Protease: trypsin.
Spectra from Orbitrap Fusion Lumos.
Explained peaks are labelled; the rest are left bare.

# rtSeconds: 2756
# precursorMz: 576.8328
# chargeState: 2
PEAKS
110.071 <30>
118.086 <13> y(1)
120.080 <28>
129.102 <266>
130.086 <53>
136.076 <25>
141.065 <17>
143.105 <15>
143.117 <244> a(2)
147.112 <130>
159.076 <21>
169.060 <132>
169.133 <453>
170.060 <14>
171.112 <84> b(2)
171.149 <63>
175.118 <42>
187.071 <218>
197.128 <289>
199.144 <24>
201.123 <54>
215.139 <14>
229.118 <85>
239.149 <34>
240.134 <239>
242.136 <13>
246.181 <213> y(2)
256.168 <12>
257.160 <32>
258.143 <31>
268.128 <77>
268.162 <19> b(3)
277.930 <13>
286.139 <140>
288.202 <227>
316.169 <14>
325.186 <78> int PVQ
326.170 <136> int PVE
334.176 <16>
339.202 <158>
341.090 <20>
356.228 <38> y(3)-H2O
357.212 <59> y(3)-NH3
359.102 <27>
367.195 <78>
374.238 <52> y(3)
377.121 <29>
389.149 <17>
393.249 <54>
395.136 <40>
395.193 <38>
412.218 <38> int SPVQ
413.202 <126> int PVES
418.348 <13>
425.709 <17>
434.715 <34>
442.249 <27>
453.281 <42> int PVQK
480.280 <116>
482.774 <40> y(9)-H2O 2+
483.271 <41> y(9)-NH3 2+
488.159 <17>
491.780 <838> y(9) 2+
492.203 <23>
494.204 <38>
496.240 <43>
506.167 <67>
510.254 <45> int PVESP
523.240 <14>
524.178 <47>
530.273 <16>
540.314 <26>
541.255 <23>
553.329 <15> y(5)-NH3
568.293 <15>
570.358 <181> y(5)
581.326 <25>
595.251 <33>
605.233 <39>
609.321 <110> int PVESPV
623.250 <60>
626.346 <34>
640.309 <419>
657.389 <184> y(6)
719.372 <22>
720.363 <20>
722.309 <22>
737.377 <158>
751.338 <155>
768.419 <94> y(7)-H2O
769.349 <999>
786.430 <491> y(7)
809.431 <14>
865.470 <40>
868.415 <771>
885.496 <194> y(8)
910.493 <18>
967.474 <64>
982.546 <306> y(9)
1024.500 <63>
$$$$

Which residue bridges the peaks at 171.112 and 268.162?
The interval measures 97.050 and matches proline (P), residue mass 97.053.

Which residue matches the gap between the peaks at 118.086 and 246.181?
The residue matching the gap of 128.095 is lysine (K), residue mass 128.095.

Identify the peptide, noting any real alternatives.
AVPVESPVQKV (prob. 99%)

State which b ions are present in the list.
b2 and b3.

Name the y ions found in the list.
y1, y2, y3, y5, y6, y7, y8 and y9.